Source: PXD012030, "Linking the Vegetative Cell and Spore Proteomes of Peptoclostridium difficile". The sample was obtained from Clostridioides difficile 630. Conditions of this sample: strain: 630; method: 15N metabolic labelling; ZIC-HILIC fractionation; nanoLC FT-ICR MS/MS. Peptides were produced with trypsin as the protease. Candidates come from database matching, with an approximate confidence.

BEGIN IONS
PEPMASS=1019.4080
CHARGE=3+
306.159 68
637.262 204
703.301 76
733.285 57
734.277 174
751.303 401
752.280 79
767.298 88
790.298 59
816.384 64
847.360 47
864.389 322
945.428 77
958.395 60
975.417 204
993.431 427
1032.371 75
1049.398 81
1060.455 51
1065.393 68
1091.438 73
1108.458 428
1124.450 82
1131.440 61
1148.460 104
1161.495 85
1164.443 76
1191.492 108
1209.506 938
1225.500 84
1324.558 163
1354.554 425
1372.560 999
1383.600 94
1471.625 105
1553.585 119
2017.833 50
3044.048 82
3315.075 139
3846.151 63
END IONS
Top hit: M[+15.9949]M[+15.9949]NQPMSTMNEEEVYTDEINSEDMR
How sure: 0.25
Lower-ranked matches: MMNQPM[+15.9949]STM[+15.9949]NEEEVYTDEINSEDMR (0.15); MM[+15.9949]NQPM[+15.9949]STMNEEEVYTDEINSEDMR (0.15); MM[+15.9949]NQPMSTM[+15.9949]NEEEVYTDEINSEDMR (0.15)
The fragments leave the site open.
Peaks accounted for for the first candidate:
mz,ion
1372.560,y11
1209.506,y10
1108.458,y9
993.431,y8
1354.554,y11-H2O
751.303,y6
864.389,y7
975.417,y8-H2O
637.262,y5
734.277,y6-NH3
1191.492,y10-H2O
1471.625,y12
1091.438,y9-NH3
306.159,y2
847.360,y7-NH3